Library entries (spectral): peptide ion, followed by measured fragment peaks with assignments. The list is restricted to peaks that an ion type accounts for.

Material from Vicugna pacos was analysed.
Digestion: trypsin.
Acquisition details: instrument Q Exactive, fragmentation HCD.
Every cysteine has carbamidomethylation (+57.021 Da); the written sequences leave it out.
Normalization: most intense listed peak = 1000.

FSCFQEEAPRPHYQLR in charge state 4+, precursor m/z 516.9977
158.092, 269 (y1-NH3)
175.119, 1000 (y1)
207.111, 280 (a2)
271.175, 94 (y2-NH3)
288.203, 133 (y2)
377.127, 147 (b3-H2O)
407.221, 84 (y6^2)
416.263, 91 (y3)
525.285, 127 (y8-NH3^2)
533.798, 409 (y8^2)
560.804, 82 (y9-NH3^2)
569.316, 520 (y9^2)
579.326, 177 (y4)
624.832, 119 (y10-H2O^2)
633.837, 363 (y10^2)
689.357, 83 (y11-H2O^2)
689.851, 99 (y11-NH3^2)
698.359, 360 (y11^2)
716.379, 73 (y5)
753.387, 111 (y12-H2O^2)
753.875, 300 (y12-NH3^2)
754.375, 343 (y12-NH3^2 isotope)
762.386, 244 (y12^2)
796.404, 63 (y6-NH3)
813.435, 588 (y6)
835.922, 269 (y13^2)
1049.560, 166 (y8-NH3)
Chance of being right: 99%